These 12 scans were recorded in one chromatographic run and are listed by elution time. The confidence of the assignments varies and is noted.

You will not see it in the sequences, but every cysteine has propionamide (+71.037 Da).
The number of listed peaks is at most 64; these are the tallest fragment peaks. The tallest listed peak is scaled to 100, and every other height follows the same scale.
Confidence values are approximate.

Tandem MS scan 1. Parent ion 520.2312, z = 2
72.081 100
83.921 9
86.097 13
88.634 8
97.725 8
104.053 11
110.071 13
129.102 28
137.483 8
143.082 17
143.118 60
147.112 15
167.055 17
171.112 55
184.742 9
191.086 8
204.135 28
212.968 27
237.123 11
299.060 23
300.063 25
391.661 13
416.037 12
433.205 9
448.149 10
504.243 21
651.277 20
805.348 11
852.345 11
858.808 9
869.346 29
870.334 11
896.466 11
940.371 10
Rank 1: VASMM[+15.9949]ANN[+0.9840]GK
Probability correct: 95%
Next best: VASMM[+15.9949]AN[+0.9840]NGK (5%)
Peaks accounted for (top candidate): imm. V (72.081), imm. M (104.053), y1-H2O+ (129.102), a2+ (143.118), y1+ (147.112), b2+ (171.112), y2+ (204.135), y7++ (391.661), y4+ (433.205), M[+15.9949]ANN[+0.9840] internal (448.149), y5+ (504.243), y6+ (651.277), y8-CH4SO+ (805.348), y8+ (869.346), y9+ (940.371)

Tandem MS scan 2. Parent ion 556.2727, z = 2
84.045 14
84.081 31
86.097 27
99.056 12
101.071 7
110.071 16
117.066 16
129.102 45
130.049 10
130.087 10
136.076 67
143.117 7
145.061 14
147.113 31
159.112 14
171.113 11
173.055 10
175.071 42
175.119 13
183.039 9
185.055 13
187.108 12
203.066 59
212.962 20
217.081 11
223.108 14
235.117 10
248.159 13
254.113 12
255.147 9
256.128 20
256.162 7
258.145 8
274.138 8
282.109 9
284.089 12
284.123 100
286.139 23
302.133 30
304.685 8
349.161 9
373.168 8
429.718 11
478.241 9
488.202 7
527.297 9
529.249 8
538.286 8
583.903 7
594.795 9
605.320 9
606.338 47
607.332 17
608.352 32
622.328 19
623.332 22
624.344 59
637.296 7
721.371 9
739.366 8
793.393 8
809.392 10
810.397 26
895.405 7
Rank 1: DSVADPH[+15.9949]NLK
Probability correct: 60%
Next best: DSVADP[+15.9949]HNLK (10%)
Peaks accounted for (top candidate): imm. K-NH3 (84.081), imm. L/I (86.097), imm. H (110.071), y1-H2O+ (129.102), y1-NH3+ (130.087), VA-CO internal (143.117), y1+ (147.113), SV-CO internal (159.112), VA internal (171.113), a2+ (175.071), b2-H2O+ (185.055), SV internal (187.108), b2+ (203.066), SVA internal (258.145), a3+ (274.138), b3-H2O+ (284.123), VAD internal (286.139), b3+ (302.133), b4+ (373.168), PH[+15.9949]NL internal (478.241), b5+ (488.202), y4+ (527.297), y5-NH3+ (607.332), y5+ (624.344), y6-H2O+ (721.371), y6+ (739.366), y7-NH3+ (793.393), y7+ (810.397)

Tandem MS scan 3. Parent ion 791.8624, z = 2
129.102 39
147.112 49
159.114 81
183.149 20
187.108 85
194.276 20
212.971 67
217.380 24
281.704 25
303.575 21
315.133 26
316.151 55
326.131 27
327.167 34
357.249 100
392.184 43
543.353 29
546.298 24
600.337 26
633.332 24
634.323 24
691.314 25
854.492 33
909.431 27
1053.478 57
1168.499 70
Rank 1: SVEVDGSSFEASGPSK
Probability correct: 90%
Peaks accounted for: y1-H2O+ (129.102), y1+ (147.112), a2+ (159.114), b2+ (187.108), b3+ (316.151), y6+ (546.298), y9+ (909.431), y11+ (1053.478), y12+ (1168.499)

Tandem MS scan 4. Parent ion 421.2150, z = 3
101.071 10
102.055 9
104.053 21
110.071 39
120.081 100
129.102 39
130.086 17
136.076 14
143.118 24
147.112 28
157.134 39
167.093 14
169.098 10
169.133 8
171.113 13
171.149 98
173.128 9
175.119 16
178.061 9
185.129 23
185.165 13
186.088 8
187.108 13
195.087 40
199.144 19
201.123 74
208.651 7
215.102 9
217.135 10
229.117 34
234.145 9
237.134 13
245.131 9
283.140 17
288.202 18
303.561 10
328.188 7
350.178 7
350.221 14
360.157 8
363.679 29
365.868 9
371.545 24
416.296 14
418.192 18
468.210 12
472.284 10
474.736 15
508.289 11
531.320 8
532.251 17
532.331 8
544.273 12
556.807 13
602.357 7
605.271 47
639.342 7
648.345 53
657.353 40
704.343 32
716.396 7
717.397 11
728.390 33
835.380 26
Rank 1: VVDLMVHM[+31.9898]ASK
Probability correct: 90%
Peaks accounted for: imm. M (104.053), imm. H (110.071), y1-H2O+ (129.102), y1-NH3+ (130.086), y1+ (147.112), a2+ (171.149), b2+ (199.144), y2+ (234.145), VDL internal (328.188), DLM internal (360.157), y7++ (418.192), y4+ (468.210), y8++ (474.736), y9++ (532.251), y5+ (605.271), b6-H2O+ (639.342), b6+ (657.353), y6+ (704.343), y7+ (835.380)

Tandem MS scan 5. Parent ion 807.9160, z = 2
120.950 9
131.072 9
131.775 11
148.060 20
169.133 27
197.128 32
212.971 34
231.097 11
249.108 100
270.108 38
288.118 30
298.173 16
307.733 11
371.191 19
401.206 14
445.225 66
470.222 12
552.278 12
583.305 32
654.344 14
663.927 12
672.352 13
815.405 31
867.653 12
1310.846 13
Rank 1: DTAITVAQPTTAPVTE
Probability correct: 90%
Peaks accounted for: y1+ (148.060), PV-CO internal (169.133), PV internal (197.128), y2-H2O+ (231.097), y2+ (249.108), b3-H2O+ (270.108), b3+ (288.118), PVT internal (298.173), PTTA internal (371.191), b4+ (401.206), y4+ (445.225), b6-H2O+ (583.305), b7-H2O+ (654.344), b7+ (672.352), y8+ (815.405)

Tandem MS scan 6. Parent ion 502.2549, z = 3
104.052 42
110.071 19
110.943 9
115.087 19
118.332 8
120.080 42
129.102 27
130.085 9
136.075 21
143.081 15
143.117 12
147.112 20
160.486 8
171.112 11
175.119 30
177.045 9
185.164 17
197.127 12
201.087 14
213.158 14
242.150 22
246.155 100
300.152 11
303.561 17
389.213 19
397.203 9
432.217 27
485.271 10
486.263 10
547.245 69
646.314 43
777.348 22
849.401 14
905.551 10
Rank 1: AAVAELTAMVDADAR via the M+1 peak
Probability correct: 99%
Peaks accounted for: imm. M (104.052), a2+ (115.087), b2+ (143.081), AV-CO internal (143.117), AV internal (171.112), y1+ (175.119), AE internal (201.087), b3+ (242.150), y2+ (246.155), VAE internal (300.152), y4+ (432.217), y5+ (547.245), y6+ (646.314), y7+ (777.348)

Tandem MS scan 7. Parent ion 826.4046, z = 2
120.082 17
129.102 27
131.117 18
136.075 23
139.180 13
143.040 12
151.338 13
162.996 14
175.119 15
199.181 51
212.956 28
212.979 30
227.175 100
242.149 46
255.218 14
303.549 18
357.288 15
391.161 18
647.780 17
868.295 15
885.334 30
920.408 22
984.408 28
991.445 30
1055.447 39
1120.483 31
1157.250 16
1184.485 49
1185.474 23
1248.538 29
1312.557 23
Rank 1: LLIQEAVW[+31.9898]DETM[+15.9949]R
Probability correct: 85%
Peaks accounted for: y1+ (175.119), a2+ (199.181), b2+ (227.175), IQ internal (242.149), y6+ (885.334), y7-CH4SO+ (920.408), y7+ (984.408), y8-CH4SO+ (991.445), y8+ (1055.447), y9-CH4SO+ (1120.483), y9+ (1184.485)

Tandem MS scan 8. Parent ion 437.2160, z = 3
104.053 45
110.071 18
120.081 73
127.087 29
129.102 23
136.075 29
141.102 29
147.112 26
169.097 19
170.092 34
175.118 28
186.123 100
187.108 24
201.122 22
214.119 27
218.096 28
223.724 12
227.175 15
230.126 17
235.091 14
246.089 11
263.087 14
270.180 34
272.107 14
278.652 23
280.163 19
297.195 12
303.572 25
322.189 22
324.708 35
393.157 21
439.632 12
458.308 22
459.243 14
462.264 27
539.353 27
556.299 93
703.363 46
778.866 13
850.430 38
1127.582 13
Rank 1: NVNMFFPHFR via the M+1 peak
Probability correct: 99%
Peaks accounted for: imm. M (104.053), imm. H (110.071), imm. F (120.081), y1+ (175.118), a2+ (186.123), b2+ (214.119), NM-CO internal (218.096), y3++ (230.126), NM internal (246.089), y4++ (278.652), y2+ (322.189), NMF internal (393.157), y3+ (459.243), y4+ (556.299), y5+ (703.363), y6+ (850.430)

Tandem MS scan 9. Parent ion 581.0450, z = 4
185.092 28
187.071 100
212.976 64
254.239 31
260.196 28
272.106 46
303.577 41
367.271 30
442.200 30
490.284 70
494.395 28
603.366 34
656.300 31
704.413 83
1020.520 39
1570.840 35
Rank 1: GEVPCTVTTASALDEATLTELK via the M+1 peak
Probability correct: 60%
Peaks accounted for: b2+ (187.071), y2+ (260.196), PC internal (272.106), y4+ (490.284), y5+ (603.366), y6+ (704.413)

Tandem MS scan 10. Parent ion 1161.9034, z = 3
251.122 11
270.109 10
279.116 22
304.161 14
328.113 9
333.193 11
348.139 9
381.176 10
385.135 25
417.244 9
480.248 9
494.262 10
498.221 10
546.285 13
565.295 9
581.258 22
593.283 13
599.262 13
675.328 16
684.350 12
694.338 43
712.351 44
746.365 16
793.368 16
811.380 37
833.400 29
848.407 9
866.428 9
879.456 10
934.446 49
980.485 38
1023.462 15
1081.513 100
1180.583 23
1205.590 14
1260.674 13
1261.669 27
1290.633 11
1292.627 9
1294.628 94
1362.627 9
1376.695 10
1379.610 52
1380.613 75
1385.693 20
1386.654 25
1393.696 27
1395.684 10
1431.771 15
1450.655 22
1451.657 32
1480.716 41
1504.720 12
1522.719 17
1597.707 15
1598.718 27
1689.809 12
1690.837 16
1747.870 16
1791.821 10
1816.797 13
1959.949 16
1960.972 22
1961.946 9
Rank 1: LGPDDTLPGPELSTEPDGPLSVNVFTSAEELER via the M+2 peak
Probability correct: 99%
Peaks accounted for: GPD internal (270.109), y2+ (304.161), PDD internal (328.113), PGPE internal (381.176), GPDD internal (385.135), y3+ (417.244), PDGPL internal (480.248), PGPEL internal (494.262), b5+ (498.221), y4+ (546.285), b6-H2O+ (581.258), b6+ (599.262), y5+ (675.328), a7+ (684.350), b7-H2O+ (694.338), b7+ (712.351), y6+ (746.365), y7+ (833.400), b9-H2O+ (848.407), b9+ (866.428), y8+ (934.446), y18++ (980.485), y9+ (1081.513), y10+ (1180.583), b12+ (1205.590), b13+ (1292.627), y11+ (1294.628), y12-NH3+ (1376.695), y26++ (1385.693), b14+ (1393.696), y13+ (1480.716), b15-H2O+ (1504.720), b15+ (1522.719), y15+ (1690.837), y16+ (1747.870), b18+ (1791.821), y18+ (1959.949)

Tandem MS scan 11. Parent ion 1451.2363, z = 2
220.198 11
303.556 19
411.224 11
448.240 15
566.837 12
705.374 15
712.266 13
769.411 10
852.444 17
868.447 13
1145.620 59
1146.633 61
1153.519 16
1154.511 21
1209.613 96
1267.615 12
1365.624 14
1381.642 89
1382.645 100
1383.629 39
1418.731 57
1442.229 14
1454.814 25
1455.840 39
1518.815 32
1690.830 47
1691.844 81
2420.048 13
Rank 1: DISILQCHGDLDPLVPLM[+15.9949]FGSLTAEK via the M+2 peak
Probability correct: 60%
Peaks accounted for: b4-H2O+ (411.224), y4+ (448.240), y7+ (705.374), y8+ (852.444), y11-CH4SO+ (1145.620), y11-CH4SO+ iso1 (1146.633), b10+ (1153.519), y11+ (1209.613), b12+ (1381.642), b12+ iso1 (1382.645), y14-CH4SO+ (1454.814), y14+ (1518.815), b15+ (1690.830), b15+ iso1 (1691.844)

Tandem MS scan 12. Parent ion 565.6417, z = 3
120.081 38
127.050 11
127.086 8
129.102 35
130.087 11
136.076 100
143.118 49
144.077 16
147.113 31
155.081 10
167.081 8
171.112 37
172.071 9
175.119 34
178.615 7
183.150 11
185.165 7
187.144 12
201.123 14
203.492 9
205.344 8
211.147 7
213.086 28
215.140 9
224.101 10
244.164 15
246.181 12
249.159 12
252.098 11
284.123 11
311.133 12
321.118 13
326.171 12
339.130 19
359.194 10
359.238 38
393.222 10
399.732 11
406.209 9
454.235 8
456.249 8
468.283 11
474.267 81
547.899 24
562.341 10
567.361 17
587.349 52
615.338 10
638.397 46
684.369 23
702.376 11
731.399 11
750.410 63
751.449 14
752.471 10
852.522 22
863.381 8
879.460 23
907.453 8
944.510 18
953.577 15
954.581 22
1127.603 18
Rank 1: FPLSVASIEYLDALR via the M+1 peak
Probability correct: 99%
Peaks accounted for: imm. F (120.081), imm. Y (136.076), y1+ (175.119), y3+ (359.238), y4-H2O+ (456.249), PLSVA internal (468.283), y4+ (474.267), y5+ (587.349), b6+ (615.338), b7-H2O+ (684.369), b7+ (702.376), y6+ (750.410), y7+ (879.460), b9+ (944.510)

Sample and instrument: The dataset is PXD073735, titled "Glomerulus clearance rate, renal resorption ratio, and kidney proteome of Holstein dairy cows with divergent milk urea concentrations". The sample under study is from Bos taurus. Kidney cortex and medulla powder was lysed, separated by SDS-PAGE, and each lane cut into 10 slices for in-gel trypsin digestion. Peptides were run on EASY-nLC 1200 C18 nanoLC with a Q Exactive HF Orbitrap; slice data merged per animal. Experimental condition: strain: German Holstein; material: kidney cortex and medulla; medium: total mixed ration, 15% crude protein. Enzymatic digestion was performed using trypsin. MS/MS acquired on Q Exactive HF.